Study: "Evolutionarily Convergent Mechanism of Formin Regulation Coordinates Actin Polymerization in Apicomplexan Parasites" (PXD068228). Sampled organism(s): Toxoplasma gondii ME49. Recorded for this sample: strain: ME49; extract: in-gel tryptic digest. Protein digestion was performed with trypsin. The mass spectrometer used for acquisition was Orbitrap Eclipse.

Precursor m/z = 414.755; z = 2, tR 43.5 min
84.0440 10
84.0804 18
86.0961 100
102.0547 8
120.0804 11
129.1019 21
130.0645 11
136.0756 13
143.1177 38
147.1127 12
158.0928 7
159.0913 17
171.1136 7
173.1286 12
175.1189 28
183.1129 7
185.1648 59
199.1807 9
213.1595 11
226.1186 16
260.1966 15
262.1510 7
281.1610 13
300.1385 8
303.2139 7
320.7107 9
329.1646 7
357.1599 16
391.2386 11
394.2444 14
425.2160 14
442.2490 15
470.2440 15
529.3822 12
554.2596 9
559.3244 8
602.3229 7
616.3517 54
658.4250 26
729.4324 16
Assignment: VLGPAMIK
How sure: high, 99%
Also possible: none
PTMs: none; Explained intensity: 59%; Bond coverage: 6 of 7; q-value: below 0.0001; Source protein: PLU-1 family protein (TGME49_253750, S8F7G4); Protein's organism: Toxoplasma gondii
Identified fragments:
  147.11 y1 +K
  260.20 y2 +I
  391.24 y3 +M
  559.32 y5 +PA
  616.35 y6 +G
  729.43 y7 +L
  213.16 b2 +VL
  129.10 y1-H2O
  185.16 a2
  143.12 internal LG-CO
  171.11 internal LG
  226.12 internal GPA
  300.14 internal PAM
  357.16 internal GPAM
  84.08 imm K-NH3
  86.10 imm L/I